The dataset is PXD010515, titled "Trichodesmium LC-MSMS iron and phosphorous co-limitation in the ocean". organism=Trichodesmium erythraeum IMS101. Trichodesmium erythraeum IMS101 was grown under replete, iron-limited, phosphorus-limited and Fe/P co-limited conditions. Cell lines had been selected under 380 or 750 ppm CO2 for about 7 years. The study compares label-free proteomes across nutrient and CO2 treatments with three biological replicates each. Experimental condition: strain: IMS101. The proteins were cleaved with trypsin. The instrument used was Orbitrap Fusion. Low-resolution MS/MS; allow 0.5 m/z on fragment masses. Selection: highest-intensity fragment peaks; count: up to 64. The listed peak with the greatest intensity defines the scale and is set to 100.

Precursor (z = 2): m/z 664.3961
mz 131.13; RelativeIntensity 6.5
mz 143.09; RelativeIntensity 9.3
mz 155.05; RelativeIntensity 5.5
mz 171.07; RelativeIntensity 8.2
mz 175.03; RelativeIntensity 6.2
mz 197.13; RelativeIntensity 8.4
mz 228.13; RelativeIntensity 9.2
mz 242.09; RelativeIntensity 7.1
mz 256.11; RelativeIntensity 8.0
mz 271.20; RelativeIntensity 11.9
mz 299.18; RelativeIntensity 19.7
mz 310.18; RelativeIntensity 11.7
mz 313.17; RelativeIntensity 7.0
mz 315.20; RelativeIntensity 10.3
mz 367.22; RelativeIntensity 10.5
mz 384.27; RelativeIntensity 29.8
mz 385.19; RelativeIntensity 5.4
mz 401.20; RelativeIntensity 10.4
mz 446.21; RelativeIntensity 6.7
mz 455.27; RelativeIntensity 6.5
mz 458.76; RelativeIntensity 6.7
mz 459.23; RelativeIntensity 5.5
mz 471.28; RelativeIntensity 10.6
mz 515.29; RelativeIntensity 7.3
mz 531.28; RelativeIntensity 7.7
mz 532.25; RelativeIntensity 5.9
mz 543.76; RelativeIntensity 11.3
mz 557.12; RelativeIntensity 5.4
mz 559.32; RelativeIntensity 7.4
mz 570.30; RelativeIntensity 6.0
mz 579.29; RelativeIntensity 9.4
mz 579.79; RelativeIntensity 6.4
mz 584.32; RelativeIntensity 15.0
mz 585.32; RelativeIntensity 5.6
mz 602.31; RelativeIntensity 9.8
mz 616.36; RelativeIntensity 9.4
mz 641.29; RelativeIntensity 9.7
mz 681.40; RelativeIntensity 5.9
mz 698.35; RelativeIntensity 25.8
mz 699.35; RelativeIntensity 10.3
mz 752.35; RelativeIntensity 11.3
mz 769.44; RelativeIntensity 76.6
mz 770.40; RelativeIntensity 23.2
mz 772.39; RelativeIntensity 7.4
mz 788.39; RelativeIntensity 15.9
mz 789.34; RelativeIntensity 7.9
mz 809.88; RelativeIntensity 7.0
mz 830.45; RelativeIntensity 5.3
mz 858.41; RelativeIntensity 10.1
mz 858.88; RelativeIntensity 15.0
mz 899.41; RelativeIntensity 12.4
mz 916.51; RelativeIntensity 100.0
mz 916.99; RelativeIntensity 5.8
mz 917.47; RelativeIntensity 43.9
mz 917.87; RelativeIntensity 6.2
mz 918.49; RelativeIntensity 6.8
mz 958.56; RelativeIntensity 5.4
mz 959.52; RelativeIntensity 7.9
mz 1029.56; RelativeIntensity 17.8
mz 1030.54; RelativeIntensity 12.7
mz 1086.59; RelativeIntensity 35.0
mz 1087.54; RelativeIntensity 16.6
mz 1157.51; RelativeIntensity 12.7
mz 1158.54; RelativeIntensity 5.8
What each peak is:
315.20 y3
471.28 y4
584.32 y5
698.35 y6
769.44 y7
916.51 y8
458.76 y8++
1029.56 y9
515.29 y9++
1086.59 y10
543.76 y10++
242.09 b3
299.18 b4
559.32 b6
681.40 y6-NH3
752.35 y7-NH3
899.41 y8-NH3
271.20 a4
384.27 a5
531.28 a6
602.31 a7
585.32 y5 13C
699.35 y6 13C
770.40 y7 13C
1030.54 y9 13C
1087.54 y10 13C
Suggested sequence: AGLGLFANLRPAK - 0.99
Monoisotopic mass: 1326.7772 Da
Error: +0.3 ppm
Explained intensity: 60%
Backbone bonds with an ion: 8 of 12
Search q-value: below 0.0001
Order not fixed by the main ion series: A1-L3, P11-K13